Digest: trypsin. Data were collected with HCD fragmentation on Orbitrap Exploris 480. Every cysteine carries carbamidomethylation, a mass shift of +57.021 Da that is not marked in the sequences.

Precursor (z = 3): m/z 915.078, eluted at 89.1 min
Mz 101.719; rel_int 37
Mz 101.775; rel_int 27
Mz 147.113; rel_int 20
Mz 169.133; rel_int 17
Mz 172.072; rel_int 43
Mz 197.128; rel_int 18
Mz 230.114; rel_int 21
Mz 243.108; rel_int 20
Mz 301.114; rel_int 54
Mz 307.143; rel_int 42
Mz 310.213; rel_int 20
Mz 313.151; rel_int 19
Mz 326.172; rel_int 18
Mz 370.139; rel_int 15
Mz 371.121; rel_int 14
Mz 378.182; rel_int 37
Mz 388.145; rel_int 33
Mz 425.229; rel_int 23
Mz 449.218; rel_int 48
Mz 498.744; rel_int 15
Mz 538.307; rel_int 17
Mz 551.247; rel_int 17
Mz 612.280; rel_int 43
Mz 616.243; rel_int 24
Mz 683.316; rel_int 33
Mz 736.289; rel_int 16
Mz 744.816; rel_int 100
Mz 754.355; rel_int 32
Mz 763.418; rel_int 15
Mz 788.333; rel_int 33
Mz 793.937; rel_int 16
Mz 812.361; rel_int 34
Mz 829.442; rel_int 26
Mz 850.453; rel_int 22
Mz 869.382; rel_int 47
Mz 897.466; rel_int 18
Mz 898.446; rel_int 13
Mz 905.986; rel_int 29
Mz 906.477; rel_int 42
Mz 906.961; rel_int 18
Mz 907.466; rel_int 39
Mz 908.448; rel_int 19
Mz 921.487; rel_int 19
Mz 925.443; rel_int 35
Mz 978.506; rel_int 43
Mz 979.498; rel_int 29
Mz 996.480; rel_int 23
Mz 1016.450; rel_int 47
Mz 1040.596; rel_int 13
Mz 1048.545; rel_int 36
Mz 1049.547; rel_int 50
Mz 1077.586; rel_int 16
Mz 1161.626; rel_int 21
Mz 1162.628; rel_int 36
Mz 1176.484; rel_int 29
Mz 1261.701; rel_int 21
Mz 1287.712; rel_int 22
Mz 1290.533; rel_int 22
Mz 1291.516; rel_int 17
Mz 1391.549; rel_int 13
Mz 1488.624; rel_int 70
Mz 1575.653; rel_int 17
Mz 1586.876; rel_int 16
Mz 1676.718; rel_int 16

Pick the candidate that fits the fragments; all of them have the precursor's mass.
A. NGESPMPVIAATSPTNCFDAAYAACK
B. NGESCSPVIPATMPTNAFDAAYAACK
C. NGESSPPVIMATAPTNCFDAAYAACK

Which one? A, NGESPMPVIAATSPTNCFDAAYAACK.

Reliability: very strong, 99%
Peaks accounted for:
- 147.113: y1+
- 169.133: internal PV-CO
- 172.072: b2+
- 197.128: internal PV
- 301.114: b3+
- 307.143: y2+
- 310.213: internal PVI
- 313.151: internal PTN
- 370.139: b4-H2O+
- 371.121: b4-NH3+
- 378.182: y3+
- 388.145: b4+
- 449.218: y4+
- 538.307: internal PMPVI
- 612.280: y5+
- 616.243: b6+
- 683.316: y6+
- 744.816: y13++
- 754.355: y7+
- 788.333: y14++
- 812.361: b8+
- 869.382: y8+
- 925.443: b9+
- 996.480: b10+
- 1016.450: y9+
- 1176.484: y10+
- 1290.533: y11+
- 1488.624: y13+
- 1575.653: y14+
- 1676.718: y15+